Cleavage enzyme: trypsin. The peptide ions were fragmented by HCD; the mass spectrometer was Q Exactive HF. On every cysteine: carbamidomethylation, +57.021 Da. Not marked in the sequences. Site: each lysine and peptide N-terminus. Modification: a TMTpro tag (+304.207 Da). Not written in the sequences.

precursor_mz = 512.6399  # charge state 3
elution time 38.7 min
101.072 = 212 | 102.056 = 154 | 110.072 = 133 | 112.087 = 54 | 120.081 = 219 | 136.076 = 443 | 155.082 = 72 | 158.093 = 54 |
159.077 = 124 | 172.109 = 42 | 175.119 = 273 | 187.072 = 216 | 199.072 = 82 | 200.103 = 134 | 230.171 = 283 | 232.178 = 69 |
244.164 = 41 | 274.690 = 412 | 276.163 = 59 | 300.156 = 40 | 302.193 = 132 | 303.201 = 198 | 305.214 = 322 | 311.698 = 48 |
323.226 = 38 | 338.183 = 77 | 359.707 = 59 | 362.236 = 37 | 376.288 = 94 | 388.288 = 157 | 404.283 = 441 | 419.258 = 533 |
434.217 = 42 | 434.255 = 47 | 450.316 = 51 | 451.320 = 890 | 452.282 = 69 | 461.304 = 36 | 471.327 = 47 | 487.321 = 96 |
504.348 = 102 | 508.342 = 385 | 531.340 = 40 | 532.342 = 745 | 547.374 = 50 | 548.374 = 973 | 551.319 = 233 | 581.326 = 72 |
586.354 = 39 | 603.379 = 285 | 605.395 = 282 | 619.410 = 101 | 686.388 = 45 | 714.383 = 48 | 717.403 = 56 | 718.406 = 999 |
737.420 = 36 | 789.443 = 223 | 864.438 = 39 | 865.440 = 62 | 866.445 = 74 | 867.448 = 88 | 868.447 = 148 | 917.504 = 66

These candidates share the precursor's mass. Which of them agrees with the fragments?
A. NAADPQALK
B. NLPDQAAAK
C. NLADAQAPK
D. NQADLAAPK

It's C: NLADAQAPK.

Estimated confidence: near certain, 99%
Labelled peaks:
718.406	b(4)
548.374	y(2)
451.320	y(1)
532.342	b(2)
419.258	b(1)
274.690	y(2)^2
305.214	intact tag
603.379	b(3)
789.443	b(5)
187.072	AD internal
101.072	Q immonium
200.103	AQ internal
159.077	AD-28 internal
504.348	a(2)
619.410	y(3)
917.504	b(6)
172.109	AQ-28 internal
300.156	LAD internal
586.354	b(3)-17